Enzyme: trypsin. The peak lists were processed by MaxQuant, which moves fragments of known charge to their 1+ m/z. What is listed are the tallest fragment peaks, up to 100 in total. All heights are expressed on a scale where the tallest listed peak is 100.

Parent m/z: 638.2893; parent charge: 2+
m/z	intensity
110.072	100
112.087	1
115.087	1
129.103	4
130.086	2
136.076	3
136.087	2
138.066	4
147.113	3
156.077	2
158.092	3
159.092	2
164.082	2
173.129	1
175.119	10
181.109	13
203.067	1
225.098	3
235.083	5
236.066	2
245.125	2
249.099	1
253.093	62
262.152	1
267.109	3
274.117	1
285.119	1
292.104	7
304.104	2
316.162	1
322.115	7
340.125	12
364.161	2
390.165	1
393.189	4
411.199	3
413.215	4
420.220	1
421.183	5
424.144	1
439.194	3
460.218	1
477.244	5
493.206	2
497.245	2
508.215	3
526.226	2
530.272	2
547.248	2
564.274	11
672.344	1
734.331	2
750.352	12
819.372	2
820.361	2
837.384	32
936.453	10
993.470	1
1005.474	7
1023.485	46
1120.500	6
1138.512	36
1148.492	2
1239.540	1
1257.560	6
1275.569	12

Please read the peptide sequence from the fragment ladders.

Precursor m/z = 638.2893, charge = 2+, neutral mass = 1274.564 Da.

y ions read from the C-terminal end; the starting point is water plus a proton (19.018):
y1 175.119: +156.101 = R
y2 262.152: +87.033 = S
y4 420.220: +158.068 = a mass that would fit A + S, or G + T
y5 477.244: +57.024 = G
y6 564.274: +87.030 = S
y7 750.352: +186.078 = W
y8 837.384: +87.032 = S
y9 936.453: +99.069 = V
y10 1023.485: +87.032 = S
y11 1138.512: +115.027 = D
Whole peptide (MH+) minus the last y ion: 137.06 = H

We read the b series from the N-terminus, starting from a proton (1.007):
b2 253.093: +252.086 = a mass that would fit D + H
b3 340.125: +87.032 = S
b4 439.194: +99.069 = V
b5 526.226: +87.032 = S

Combined: HDSVSWSG{158.068}SR. These steps give only the mass of each gap.

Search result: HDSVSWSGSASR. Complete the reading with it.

158.068 Da is SA, whose residues add up to 158.069.
Whole peptide: calculated 1274.564 Da, measured 1274.564.

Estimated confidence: secure
Peak labels: 110.072 -> imm H | 253.093 -> b(2) | 1023.485 -> y(10) | 1138.512 -> y(11) | 837.384 -> y(8) | 1275.569 -> parent | 340.125 -> b(3) | 750.352 -> y(7) | 564.274 -> y(6) | 936.453 -> y(9) | 175.119 -> y(1) | 1005.474 -> y(10)-H2O | 322.115 -> b(3)-H2O | 1120.500 -> y(11)-H2O | 421.183 -> b(4)-H2O | 235.083 -> b(2)-H2O | 477.244 -> y(5) | 439.194 -> b(4) | 411.199 -> a(4) | 508.215 -> b(5)-H2O | 158.092 -> y(1)-NH3 | 225.098 -> a(2) | 245.125 -> y(2)-NH3 | 547.248 -> y(6)-NH3 | 820.361 -> y(8)-NH3 | 159.092 -> imm W | 819.372 -> y(8)-H2O | 526.226 -> b(5) | 112.087 -> imm R-NH3 | 262.152 -> y(2) | 274.117 -> int. SW | 203.067 -> int. DS | 460.218 -> y(5)-NH3 | 316.162 -> y(3)-NH3 | 420.220 -> y(4)